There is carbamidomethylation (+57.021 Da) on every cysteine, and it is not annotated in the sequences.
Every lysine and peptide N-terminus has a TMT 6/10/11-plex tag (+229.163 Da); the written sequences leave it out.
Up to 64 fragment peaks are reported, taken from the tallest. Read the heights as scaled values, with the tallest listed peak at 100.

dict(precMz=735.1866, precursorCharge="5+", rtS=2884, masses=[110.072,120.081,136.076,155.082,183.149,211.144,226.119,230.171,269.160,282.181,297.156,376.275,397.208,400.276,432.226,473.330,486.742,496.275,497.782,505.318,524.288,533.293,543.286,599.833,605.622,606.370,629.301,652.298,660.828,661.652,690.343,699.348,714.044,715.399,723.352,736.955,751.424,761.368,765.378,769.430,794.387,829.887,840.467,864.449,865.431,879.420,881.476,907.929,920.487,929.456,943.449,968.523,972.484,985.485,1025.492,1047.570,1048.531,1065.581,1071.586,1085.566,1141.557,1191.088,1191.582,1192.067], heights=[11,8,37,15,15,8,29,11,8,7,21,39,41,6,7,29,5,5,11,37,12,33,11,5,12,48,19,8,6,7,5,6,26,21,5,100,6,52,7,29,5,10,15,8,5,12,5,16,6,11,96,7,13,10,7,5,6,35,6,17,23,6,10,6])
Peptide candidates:
1. DCFIVYQGHHGDVGAPIADVILPGAAYTEK	high, 99%
Modifications: only the fixed ones
Chemical formula: C161[13C]8H257N39[15N]2O48S
Calculated monoisotopic mass: 3670.8859 Da
Precursor mass error: +2.9 ppm
Explained intensity: 70%
Peak identities: y1+ (376.275), y2+ (505.318), y3+ (606.370), y4+ (769.430), y5+ (840.467), y7+ (968.523), y8+ (1065.581), y8++ (533.293), b3+ (652.298), b4+ (765.378), b5+ (864.449), b12++ (829.887), b13++ (879.420), b14++ (907.929), b14+++ (605.622), b15++ (943.449), b15+++ (629.301), b16+++ (661.652), b17+++ (699.348), b19++ (1141.557), b19+++ (761.368), b20++ (1191.088), b20+++ (794.387), y4-H2O+ (751.424), y8-H2O+ (1047.570), y8-H2O++ (524.288), PG internal (155.082), PI-CO internal (183.149), PI internal (211.144), GAP internal (226.119), API internal (282.181), PGAA internal (297.156), PIAD internal (397.208), PIADV internal (496.275), imm. H (110.072), imm. F (120.081), imm. Y (136.076), intact tag (230.171), b20++ iso1 (1191.582)

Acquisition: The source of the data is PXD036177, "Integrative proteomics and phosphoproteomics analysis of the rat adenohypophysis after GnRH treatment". The sample derives from Rattus norvegicus. Experimental condition: material: adenohypophysis; multiplexed conditions: negative control and GnRH (gonadorelin) treated. Protease used: trypsin. Fragmentation: HCD; instrument: Q Exactive HF.